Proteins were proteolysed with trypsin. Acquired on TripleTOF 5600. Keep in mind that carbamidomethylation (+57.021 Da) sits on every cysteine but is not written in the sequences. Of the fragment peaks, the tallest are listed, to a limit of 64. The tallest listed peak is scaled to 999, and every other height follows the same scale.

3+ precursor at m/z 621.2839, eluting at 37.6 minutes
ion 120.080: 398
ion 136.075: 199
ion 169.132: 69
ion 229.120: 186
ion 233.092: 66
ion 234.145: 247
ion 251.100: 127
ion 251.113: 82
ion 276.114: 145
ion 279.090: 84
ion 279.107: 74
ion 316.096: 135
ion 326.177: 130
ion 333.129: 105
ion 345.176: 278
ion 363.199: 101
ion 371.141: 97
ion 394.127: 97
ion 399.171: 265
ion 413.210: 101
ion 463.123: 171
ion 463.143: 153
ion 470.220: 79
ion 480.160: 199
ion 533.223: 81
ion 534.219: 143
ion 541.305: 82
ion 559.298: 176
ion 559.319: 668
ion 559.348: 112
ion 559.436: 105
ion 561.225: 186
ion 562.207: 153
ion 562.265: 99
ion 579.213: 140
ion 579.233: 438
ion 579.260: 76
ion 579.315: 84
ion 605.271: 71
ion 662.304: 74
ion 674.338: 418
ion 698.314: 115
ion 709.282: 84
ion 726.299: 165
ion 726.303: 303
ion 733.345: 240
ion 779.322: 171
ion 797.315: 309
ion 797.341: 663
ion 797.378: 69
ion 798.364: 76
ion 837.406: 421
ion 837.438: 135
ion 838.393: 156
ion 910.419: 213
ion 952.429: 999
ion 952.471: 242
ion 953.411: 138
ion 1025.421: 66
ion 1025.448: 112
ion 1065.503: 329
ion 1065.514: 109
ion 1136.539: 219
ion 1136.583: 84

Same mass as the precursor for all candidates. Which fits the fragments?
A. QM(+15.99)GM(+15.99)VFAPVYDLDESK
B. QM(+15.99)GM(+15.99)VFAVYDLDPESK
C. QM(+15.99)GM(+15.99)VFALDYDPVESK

C.

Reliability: 99%
Peaks accounted for: imm F (120.080); imm Y (136.075); LD internal (229.120); y2 (234.145); b3-NH3 (316.096); b3 (333.129); y3-H2O (345.176); DYD internal (394.127); b4 (480.160); y5-H2O (541.305); y5 (559.319); b5-H2O (561.225); b5-NH3 (562.207); b5 (579.233); b6-CH4SO (662.304); y6 (674.338); b6-NH3 (709.282); b6 (726.299); b7-H2O (779.322); b7 (797.341); y7 (837.406); b8 (910.419); y8 (952.429); b9 (1025.448); y9 (1065.514); y10 (1136.539)